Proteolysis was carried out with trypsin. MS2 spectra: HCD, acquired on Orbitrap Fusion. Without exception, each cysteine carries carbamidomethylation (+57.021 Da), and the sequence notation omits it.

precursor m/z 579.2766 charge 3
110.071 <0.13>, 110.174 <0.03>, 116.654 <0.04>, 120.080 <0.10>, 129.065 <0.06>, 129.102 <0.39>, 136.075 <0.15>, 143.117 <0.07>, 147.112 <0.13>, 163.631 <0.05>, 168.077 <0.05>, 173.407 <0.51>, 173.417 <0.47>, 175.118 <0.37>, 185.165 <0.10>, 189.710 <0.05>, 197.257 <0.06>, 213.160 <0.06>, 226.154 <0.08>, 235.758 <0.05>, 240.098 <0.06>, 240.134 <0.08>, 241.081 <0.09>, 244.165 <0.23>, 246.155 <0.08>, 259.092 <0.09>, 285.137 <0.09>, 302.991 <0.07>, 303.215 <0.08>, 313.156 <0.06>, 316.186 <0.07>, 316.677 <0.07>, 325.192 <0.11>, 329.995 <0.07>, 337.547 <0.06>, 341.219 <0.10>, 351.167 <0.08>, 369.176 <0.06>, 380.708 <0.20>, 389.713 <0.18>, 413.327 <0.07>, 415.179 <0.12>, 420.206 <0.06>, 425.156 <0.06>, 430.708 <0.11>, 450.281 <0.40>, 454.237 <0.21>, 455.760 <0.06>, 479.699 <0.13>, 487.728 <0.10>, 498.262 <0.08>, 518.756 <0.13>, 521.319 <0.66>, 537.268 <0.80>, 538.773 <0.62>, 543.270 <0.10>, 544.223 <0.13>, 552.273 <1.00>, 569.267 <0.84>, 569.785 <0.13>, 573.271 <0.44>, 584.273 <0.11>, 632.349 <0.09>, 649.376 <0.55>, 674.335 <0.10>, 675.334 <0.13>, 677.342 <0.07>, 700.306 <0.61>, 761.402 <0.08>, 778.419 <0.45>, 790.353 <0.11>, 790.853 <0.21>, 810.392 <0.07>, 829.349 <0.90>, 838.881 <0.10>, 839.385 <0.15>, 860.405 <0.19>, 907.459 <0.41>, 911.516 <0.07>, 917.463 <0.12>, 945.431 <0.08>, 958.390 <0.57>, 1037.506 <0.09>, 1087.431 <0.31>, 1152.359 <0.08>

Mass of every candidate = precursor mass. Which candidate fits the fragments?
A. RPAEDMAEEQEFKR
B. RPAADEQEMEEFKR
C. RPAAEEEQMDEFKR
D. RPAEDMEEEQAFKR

D
b and y ions matched: 11 for A, 6 for B, 5 for C and 21 for D.

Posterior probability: 99%
Identified fragments: 120.08: imm F, 175.12: y(1), 241.08: EE-H2O internal, 259.09: EE internal, 285.14: b(5)++, 303.22: y(2), 316.68: y(5)-NH3++, 380.71: y(6)-H2O++, 389.71: y(6)++, 415.18: b(7)++, 450.28: y(3), 454.24: b(4), 479.70: b(8)++, 518.76: y(8)++, 521.32: y(4), 544.22: b(9)++, 569.27: b(5), 573.27: parent-H2O+++, 584.27: y(9)++, 632.35: y(5)-NH3, 649.38: y(5), 700.31: b(6), 778.42: y(6), 790.35: y(13)++, 829.35: b(7), 907.46: y(7), 958.39: b(8), 1087.43: b(9)